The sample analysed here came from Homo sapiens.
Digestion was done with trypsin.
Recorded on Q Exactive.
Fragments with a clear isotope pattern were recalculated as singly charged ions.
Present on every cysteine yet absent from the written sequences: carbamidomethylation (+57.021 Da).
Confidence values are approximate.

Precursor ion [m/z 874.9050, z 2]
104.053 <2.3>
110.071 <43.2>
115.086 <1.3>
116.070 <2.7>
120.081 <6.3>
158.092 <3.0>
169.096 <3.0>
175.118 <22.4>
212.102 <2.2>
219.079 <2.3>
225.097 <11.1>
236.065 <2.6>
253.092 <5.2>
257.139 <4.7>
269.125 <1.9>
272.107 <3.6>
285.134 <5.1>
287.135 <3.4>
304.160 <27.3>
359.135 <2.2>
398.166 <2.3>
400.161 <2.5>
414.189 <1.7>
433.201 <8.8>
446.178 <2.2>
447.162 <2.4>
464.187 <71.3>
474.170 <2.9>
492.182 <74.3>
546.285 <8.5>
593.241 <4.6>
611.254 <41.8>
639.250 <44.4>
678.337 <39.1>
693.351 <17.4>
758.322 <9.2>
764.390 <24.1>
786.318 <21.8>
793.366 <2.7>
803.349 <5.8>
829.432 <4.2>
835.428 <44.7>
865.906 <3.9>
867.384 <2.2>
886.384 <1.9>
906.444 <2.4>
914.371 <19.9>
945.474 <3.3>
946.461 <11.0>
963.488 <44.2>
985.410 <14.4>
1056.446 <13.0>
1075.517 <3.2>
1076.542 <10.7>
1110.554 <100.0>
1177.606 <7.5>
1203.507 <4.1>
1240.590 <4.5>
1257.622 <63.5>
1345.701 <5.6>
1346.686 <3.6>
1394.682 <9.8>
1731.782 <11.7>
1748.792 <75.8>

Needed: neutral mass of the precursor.
Evaluating 2 × (m/z − 1.00728) gives 1747.795 Da.

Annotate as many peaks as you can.
175.118: y1 +R
304.160: y2 +E
433.201: y3 +E
546.285: y4 +L
693.351: y5 +F
764.390: y6 +A
835.428: y7 +A
963.488: y8 +Q
1110.554: y9 +F
1257.622: y10 +F
1394.682: y11 +H
492.182: b4
639.250: b5 +F
786.318: b6 +F
914.371: b7 +Q
985.410: b8 +A
1056.446: b9 +A
1203.507: b10 +F
158.092: y1-NH3
287.135: y2-NH3
945.474: y8-H2O
946.461: y8-NH3
1240.590: y10-NH3
474.170: b4-H2O
212.102: a2
464.187: a4
611.254: a5
758.322: a6
886.384: a7
1748.792: precursor
225.097: internal DH-CO
253.092: internal DH
257.139: internal HF-CO
285.134: internal HF
400.161: internal DHF
110.071: imm(H)
120.081: imm(F)

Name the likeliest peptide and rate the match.
(pyro)-QQDHFFQAAFLEER (prob. 99%)

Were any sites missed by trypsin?
It has none.

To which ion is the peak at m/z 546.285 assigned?
mz=546.285; ion=y4; description=the last 4 residues (LEER), charge 1+

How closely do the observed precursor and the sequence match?
The error is 0.0 ppm, given a calculated m/z of 874.9050.

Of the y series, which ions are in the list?
y1, y2, y3, y4, y5, y6, y7, y8, y9, y10 and y11.